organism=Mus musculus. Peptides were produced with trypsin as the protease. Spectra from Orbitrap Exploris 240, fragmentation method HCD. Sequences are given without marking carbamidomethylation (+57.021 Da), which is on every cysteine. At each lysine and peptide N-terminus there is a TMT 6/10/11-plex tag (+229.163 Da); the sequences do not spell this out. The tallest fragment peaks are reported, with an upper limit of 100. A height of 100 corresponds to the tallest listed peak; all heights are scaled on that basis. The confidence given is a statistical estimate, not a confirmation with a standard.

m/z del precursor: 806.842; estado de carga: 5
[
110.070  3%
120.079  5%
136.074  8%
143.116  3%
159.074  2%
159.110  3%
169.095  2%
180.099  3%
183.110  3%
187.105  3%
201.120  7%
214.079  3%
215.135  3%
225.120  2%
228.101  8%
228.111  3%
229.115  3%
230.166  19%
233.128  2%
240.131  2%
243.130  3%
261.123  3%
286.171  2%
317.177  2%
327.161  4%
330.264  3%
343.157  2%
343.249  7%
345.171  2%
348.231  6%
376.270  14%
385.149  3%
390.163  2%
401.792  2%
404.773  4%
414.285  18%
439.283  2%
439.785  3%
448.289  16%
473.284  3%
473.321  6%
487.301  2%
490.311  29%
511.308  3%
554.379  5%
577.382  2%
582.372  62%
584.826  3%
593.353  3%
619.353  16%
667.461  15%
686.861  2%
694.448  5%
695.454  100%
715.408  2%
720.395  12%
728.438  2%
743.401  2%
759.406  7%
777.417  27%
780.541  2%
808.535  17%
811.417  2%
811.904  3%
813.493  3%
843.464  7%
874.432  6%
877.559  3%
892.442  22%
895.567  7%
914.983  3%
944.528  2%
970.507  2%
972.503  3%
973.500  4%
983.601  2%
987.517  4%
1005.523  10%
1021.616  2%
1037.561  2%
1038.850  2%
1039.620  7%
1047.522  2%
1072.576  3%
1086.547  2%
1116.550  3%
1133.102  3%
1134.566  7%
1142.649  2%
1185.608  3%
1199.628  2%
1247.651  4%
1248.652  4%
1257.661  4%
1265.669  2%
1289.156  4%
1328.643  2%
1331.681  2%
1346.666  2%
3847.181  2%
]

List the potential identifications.
IAPALISSGISVVEQEKLDNLM(+15.99)LELDGTENK
Estimated confidence: very high, 99%
Other candidates: none found

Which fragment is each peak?
m/z 159.074: int GT
m/z 159.110: int SV-CO
m/z 169.095: int AP
m/z 183.110: int IS-H2O
m/z 187.105: int SV
m/z 201.120: int IS
m/z 215.135: int LE-CO
m/z 225.120: int LE-H2O
m/z 229.115: int VE
m/z 230.166: cleaved tag
m/z 233.128: int LM(+15.99)-CO
m/z 240.131: int APA
m/z 243.130: int LE
m/z 261.123: int LM(+15.99)
m/z 286.171: int SVV
m/z 343.157: int LDN
m/z 343.249: b1
m/z 345.171: int ISSG
m/z 376.270: y1
m/z 390.163: int M(+15.99)LE
m/z 414.285: b2
m/z 473.284: y2-NH3
m/z 487.301: int EK
m/z 490.311: y2
m/z 554.379: a4
m/z 582.372: b4
m/z 619.353: y3
m/z 667.461: a5
m/z 695.454: b5
m/z 715.408: int EKLD
m/z 720.395: y4
m/z 728.438: int QEKL
m/z 759.406: y5-H2O
m/z 777.417: y5
m/z 780.541: a6
m/z 808.535: b6
m/z 874.432: y6-H2O
m/z 877.559: b7-H2O
m/z 892.442: y6
m/z 895.567: b7
m/z 987.517: y7-H2O
m/z 1005.523: y7
m/z 1021.616: b9-H2O
m/z 1039.620: b9
m/z 1116.550: y8-H2O
m/z 1134.566: y8
m/z 1247.651: y9
m/z 1248.652: y9 isotope

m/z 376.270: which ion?
m/z 376.270 is due to y1, that is, the last residue (K), charge 1+.

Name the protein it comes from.
Gamma-enolase (Eno2, P17183), residues 73 to 103.